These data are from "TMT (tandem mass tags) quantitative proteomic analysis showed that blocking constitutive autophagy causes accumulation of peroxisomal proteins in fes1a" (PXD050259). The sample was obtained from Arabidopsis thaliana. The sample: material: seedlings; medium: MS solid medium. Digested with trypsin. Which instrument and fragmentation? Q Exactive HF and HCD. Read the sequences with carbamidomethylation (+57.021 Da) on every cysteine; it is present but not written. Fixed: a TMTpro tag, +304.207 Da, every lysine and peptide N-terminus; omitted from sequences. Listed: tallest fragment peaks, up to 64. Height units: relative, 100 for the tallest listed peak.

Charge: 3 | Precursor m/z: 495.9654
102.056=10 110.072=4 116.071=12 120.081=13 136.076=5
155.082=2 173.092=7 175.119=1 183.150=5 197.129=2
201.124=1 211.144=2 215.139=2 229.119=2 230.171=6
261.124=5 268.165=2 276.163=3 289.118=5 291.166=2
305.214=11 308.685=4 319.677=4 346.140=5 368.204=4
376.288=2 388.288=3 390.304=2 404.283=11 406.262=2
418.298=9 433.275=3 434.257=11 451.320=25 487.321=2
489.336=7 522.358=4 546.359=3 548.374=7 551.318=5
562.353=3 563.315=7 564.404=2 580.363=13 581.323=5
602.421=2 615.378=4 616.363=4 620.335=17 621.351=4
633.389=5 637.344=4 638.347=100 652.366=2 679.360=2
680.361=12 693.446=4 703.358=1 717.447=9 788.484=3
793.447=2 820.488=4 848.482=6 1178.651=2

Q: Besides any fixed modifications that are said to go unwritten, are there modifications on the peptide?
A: Yes, the peptide has oxidation on M2.

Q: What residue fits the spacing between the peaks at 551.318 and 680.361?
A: With a residue mass of 129.043, glutamate (E) matches the gap of 129.043.

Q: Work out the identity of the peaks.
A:
451.320  y1
580.363  y2
693.446  y3
404.283  b1
551.318  b2
680.361  b3
793.447  b4
562.353  y2-H2O
487.321  b2-CH4SO
616.363  b3-CH4SO
376.288  a1
652.366  a3
102.056  imm E
305.214  tag ion

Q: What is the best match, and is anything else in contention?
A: VM[+15.9949]EILEK [99%]

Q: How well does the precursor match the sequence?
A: The error is -1.7 ppm, given a calculated m/z of 495.9663.